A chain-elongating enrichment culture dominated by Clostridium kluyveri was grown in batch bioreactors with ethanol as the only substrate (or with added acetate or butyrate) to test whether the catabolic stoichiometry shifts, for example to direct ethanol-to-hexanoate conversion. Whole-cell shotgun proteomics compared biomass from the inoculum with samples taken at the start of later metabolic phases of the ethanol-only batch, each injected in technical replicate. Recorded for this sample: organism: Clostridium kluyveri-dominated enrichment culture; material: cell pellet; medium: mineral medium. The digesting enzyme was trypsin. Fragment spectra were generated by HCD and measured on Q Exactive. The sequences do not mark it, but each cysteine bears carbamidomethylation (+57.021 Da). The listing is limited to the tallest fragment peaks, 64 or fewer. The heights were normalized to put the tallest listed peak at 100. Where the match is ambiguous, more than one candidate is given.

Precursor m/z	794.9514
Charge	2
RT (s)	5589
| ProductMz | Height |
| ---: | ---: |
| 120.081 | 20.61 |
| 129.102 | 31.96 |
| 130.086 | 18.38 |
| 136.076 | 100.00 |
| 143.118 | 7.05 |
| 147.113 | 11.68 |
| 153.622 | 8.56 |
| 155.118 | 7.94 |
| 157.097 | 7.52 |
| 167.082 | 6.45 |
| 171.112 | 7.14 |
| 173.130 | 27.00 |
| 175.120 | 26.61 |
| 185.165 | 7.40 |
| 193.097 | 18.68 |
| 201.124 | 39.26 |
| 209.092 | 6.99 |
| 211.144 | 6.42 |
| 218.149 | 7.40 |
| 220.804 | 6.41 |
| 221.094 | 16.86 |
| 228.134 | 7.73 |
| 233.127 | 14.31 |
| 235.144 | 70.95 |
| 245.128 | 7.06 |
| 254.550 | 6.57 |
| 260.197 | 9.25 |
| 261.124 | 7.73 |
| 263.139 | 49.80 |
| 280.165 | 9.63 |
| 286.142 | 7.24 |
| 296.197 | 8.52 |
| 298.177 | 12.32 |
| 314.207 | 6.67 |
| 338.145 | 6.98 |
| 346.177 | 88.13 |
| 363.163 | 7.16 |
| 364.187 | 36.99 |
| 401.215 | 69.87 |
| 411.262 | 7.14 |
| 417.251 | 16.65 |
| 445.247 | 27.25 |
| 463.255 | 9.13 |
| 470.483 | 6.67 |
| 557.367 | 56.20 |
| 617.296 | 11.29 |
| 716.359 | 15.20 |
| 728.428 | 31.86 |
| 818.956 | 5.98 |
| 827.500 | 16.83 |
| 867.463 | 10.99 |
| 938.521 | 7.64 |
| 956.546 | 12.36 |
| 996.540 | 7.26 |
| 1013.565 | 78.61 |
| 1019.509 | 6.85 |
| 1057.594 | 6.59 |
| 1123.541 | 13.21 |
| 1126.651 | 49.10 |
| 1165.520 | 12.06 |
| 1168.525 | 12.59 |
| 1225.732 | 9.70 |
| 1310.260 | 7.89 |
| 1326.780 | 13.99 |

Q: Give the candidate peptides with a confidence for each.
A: {"YVTVIGEVGNPSIIK": "confident, 99%"}

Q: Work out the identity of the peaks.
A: 129.102 -> y1-H2O, 130.086 -> y1-NH3, 136.076 -> Y immonium, 143.118 -> internal IG-CO, 147.113 -> y1, 157.097 -> internal VG, 171.112 -> internal IG, 173.130 -> internal VT-CO, 201.124 -> internal VT, 235.144 -> a2, 245.128 -> b2-H2O, 260.197 -> y2, 263.139 -> b2, 280.165 -> internal PSI-H2O, 286.142 -> internal GEV, 296.197 -> internal TVI-H2O, 298.177 -> internal PSI, 314.207 -> internal TVI, 346.177 -> b3-H2O, 364.187 -> b3, 411.262 -> internal PSII, 445.247 -> b4-H2O, 463.255 -> b4, 557.367 -> y5, 728.428 -> y7, 827.500 -> y8, 938.521 -> y9-H2O, 956.546 -> y9, 996.540 -> y10-NH3, 1013.565 -> y10, 1126.651 -> y11, 1225.732 -> y12, 1326.780 -> y13

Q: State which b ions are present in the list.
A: b2, b3 and b4.